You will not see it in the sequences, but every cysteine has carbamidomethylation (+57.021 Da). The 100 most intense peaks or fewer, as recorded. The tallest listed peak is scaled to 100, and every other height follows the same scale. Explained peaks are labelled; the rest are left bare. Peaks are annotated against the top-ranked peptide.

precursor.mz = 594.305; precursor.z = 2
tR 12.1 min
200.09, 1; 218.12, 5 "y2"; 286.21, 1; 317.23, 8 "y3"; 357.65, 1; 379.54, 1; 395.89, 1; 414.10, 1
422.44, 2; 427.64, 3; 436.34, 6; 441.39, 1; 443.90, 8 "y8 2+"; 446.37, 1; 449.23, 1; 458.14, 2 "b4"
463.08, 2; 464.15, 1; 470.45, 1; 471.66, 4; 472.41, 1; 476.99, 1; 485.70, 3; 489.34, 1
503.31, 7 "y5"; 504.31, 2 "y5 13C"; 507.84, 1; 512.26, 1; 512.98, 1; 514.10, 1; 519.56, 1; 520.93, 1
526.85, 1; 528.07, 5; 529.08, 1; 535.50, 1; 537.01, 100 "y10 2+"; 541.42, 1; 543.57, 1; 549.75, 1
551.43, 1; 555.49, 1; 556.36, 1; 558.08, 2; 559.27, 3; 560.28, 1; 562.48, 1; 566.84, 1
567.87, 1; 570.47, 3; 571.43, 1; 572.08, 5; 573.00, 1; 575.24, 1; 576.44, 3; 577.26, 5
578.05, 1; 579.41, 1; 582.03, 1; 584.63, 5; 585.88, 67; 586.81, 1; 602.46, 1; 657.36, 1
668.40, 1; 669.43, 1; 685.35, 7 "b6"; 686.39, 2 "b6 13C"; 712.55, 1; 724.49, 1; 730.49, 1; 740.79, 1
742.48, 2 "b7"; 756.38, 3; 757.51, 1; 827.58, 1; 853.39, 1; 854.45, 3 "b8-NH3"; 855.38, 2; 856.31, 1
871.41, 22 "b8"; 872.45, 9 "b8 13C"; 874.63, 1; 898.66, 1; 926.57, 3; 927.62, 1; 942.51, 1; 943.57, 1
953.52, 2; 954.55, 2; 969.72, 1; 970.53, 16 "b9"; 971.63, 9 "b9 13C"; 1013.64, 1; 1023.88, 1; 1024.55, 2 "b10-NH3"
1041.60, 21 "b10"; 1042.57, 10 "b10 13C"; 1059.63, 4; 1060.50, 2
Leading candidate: DGERQVGEVAK
Confidence: 99%
Molecular formula: C48H82N16O19
Cleavages seen: 8 of 10
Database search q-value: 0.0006
Taxon: Bacillus subtilis
Neutral mass: 1186.595 Da

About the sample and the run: Sample source (organism): Bacillus subtilis subsp. subtilis str. 168. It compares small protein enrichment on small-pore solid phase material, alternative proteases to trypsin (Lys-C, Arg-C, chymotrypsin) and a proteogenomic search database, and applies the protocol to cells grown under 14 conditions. The sample: strain: 168 trp+; material: cells (intracellular proteins); extract: Lys-C digest; method: LTQ Orbitrap Elite, CID. Protein cleavage by trypsin. Tandem mass spectra were obtained by CID. Fragment masses are of low resolution, good to about 0.5 m/z.